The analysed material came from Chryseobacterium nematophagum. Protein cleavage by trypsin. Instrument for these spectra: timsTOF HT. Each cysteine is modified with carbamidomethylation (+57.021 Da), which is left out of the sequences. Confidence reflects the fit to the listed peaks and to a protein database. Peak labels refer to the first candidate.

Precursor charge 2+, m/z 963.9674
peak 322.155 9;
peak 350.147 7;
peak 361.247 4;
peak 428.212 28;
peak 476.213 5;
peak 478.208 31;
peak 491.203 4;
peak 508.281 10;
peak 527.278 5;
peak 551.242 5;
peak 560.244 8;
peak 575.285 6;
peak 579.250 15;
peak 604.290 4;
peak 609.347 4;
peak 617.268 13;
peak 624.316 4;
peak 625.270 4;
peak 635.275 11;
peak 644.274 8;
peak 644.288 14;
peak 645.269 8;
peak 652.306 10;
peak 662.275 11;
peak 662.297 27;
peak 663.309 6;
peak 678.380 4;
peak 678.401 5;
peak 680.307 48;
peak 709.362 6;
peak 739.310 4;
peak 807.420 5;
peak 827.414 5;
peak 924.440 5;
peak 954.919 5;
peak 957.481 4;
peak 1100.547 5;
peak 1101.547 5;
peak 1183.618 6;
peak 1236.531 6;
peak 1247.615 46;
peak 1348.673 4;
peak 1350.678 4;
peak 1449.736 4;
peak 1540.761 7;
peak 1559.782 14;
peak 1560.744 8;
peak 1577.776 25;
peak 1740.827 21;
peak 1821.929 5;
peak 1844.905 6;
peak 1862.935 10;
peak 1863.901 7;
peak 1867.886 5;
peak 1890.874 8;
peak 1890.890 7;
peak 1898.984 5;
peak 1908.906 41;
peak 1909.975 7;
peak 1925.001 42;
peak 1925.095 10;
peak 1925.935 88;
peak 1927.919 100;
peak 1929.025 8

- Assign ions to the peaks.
    361.247 y3 +TLK
  508.281 y4 +M(ox)
  678.380 y6 +AV
  807.420 y7 +E
  1247.615 y11
  624.316 y11 2+
  1348.673 y12 +T
  1449.736 y13 +T
  1577.776 y14 +Q
  1740.827 y15 +Y
  350.147 b2 +WY
  478.208 b3 +Q
  579.250 b4 +T
  680.307 b5 +T
  1183.618 y11-CH4SO
  1559.782 y14-H2O
  1560.744 y14-NH3
  662.297 b5-H2O
  322.155 a2
  652.306 a5
  428.212 int. QTTP

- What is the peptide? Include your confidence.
  * WYQTTPDN(deam)LEAVM(ox)TLK (90%)

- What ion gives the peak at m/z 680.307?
  At m/z 680.307 the ion is b5, which denotes the first 5 residues (WYQTT), charge 1+.

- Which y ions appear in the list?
  y3, y4, y6, y7, y11, y12, y13, y14 and y15.

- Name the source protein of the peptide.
  Uncharacterized protein (D1632_11715, A0A3M7L8K2), residues 300 to 315 (shared; other genes: 1).

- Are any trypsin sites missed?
  There are none.